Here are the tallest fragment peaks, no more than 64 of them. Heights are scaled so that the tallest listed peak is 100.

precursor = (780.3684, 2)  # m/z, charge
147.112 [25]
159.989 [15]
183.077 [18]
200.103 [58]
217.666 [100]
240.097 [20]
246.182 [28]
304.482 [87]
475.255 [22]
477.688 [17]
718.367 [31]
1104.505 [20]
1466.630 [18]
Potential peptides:
* AQQQEEQGSVNDVK: 90%
Elemental formula: C62H102N20O27
Monoisotopic mass: 1558.7223 Da
Precursor mass error: -0.1 ppm
Matched intensity: 44%
Bonds covered: 6 of 13
Protein match: Ribosomal biogenesis protein LAS1L (LAS1L, Q9Y4W2)
Species: Homo sapiens
Explained peaks: 147.112 [y1] | 183.077 [b2-NH3] | 200.103 [b2] | 246.182 [y2] | 475.255 [y4] | 718.367 [y7] | 1104.505 [y10]

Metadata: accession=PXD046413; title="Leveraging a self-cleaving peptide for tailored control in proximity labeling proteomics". Origin (species): Homo sapiens. Recorded for this sample: material: cells; extract: streptavidin pull-down of biotinylated proteins. The digest was prepared with trypsin. The mass spectrometer was Q Exactive HF. The peak lists were processed by MaxQuant, which moves fragments of known charge to their 1+ m/z.